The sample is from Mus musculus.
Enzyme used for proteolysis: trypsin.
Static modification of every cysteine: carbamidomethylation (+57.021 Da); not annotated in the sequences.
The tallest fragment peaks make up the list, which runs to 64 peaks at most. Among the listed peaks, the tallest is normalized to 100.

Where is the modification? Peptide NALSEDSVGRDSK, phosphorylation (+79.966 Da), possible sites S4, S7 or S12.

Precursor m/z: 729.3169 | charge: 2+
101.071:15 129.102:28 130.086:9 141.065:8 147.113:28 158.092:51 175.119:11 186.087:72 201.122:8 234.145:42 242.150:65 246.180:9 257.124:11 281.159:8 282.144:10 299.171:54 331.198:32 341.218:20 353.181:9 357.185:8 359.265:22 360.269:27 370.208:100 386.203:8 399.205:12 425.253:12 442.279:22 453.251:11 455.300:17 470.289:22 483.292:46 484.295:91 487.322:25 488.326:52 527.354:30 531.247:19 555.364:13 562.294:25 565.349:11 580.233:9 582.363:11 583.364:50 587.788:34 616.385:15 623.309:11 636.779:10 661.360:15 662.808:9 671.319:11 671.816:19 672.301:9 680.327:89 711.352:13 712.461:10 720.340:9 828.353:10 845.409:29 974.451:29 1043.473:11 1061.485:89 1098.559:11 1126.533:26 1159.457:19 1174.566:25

When tested against b(4) at 386.203 and y(7) at 828.353, the placement at S7 holds and the placement at S4 does not. Ion evidence (y(2) at 234.145, y(5) at 562.294 and y(6) at 661.360) fits S7, not S12. S7 carries the modification: NALSEDS(+79.97)VGRDSK.

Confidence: high, 98%
Matched peaks: y(10)-H3PO4 1061.485 | prec-H3PO4²⁺ 680.327 | b(2) 186.087 | b(3) 299.171 | a(2) 158.092 | y(2) 234.145 | y(11)-H3PO4²⁺ 587.788 | y(9)-H3PO4 974.451 | y(8)-H3PO4 845.409 | y(1) 147.113 | y(1)-H2O 129.102 | y(11)-H3PO4 1174.566 | y(5) 562.294 | y(10)-H3PO4²⁺ 531.247 | y(10) 1159.457 | y(6) 661.360 | y(12)-H3PO4²⁺ 623.309 | b(3)-NH3 282.144 | y(7) 828.353 | y(11)²⁺ 636.779 | y(1)-NH3 130.086 | y(10)²⁺ 580.233 | y(12)²⁺ 672.301 | internal LS 201.122 | b(4) 386.203 | b(3)-H2O 281.159